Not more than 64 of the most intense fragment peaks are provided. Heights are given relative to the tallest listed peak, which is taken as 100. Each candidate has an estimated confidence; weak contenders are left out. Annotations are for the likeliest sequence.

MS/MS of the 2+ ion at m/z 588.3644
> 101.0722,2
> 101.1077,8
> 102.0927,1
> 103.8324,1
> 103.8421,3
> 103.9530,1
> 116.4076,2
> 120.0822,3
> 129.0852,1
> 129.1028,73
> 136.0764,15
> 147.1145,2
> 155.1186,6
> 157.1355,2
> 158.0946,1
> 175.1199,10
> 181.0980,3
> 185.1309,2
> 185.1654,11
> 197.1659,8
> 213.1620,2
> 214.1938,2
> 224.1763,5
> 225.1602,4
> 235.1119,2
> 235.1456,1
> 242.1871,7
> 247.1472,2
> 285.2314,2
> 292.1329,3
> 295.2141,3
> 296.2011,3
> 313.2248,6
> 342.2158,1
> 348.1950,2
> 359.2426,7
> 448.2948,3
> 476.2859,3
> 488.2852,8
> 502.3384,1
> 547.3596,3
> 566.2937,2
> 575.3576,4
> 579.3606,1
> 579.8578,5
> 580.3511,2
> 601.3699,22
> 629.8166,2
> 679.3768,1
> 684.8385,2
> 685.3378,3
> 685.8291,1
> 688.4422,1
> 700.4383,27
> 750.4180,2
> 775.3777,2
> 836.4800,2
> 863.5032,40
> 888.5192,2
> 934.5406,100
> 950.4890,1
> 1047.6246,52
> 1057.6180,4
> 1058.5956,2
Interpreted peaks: a1 at 101.1077, imm(Y) at 136.0764, LA-CO internal at 157.1355, y1-NH3 at 158.0946, y1 at 175.1199, LA internal at 185.1309, VL-CO internal at 185.1654, VL internal at 213.1620, a2 at 214.1938, b2-H2O at 224.1763, b2-NH3 at 225.1602, b2 at 242.1871, a3 at 285.2314, b3-H2O at 295.2141, b3-NH3 at 296.2011, b3 at 313.2248, y3-NH3 at 342.2158, LAY internal at 348.1950, y3 at 359.2426, a4 at 448.2948, b4 at 476.2859, y4 at 488.2852, a5 at 547.3596, b5 at 575.3576, precursor-H2O++ at 579.3606, y5 at 601.3699, b6 at 688.4422, y6 at 700.4383, y7 at 863.5032, b8 at 888.5192, y8 at 934.5406, y9 at 1047.6246
Assignment: KLAYVLEAIR
Chance of being right: 99%
Mods: none | Precursor mass error: +5.8 ppm | Matched intensity: 71% | Protein's organism: Acididesulfobacillus acetoxydans | Order taken from the database: none

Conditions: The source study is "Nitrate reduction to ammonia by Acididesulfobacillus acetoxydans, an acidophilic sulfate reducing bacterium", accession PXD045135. Source organism: Acididesulfobacillus acetoxydans. Sample conditions: strain: DSM 29876; material: cells; medium: anoxic basal medium with glycerol and yeast extract; time: mid-exponential phase; treatment: nitrate as electron acceptor (20 mM nitrate). For digestion, trypsin was used. These are HCD spectra acquired on Orbitrap Exploris 480.